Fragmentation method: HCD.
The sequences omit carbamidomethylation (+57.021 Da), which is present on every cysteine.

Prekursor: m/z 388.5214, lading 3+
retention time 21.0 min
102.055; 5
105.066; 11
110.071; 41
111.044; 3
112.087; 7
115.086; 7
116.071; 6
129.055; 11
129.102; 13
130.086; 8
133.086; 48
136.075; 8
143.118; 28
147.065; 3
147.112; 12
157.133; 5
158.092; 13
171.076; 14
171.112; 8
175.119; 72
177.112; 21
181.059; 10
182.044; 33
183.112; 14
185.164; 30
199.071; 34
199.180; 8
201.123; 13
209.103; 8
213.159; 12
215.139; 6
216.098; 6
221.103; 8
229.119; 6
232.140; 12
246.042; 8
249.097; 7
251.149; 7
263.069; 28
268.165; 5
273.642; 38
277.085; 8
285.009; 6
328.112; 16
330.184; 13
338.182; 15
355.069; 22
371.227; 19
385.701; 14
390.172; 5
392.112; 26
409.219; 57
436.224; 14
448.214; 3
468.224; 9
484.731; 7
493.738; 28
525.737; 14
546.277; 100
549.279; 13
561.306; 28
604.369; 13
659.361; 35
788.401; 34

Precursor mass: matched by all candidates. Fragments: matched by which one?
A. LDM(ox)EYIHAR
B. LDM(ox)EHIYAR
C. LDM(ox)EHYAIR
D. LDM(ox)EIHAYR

D, i.e. LDM(ox)EIHAYR. Matched b and y fragment ions: 7 for A, 8 for B, 7 for C and 11 for D.

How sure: 99%
Marked peaks:
- 546.277: y4
- 175.119: y1
- 409.219: y3
- 110.071: immonium H
- 273.642: y4²⁺
- 659.361: y5
- 788.401: y6
- 263.069: internal-DM(ox)
- 493.738: y8-CH4SO²⁺
- 392.112: internal-DM(ox)E
- 338.182: y2
- 525.737: y8²⁺
- 436.224: y7-CH4SO²⁺
- 385.701: y6-H2O²⁺
- 158.092: y1-NH3
- 330.184: y5²⁺
- 201.123: a2
- 468.224: y7²⁺
- 277.085: internal-M(ox)E
- 136.075: immonium Y
- 209.103: internal-HA
- 251.149: internal-IH
- 112.087: immonium R-NH3
- 229.119: b2
- 102.055: immonium E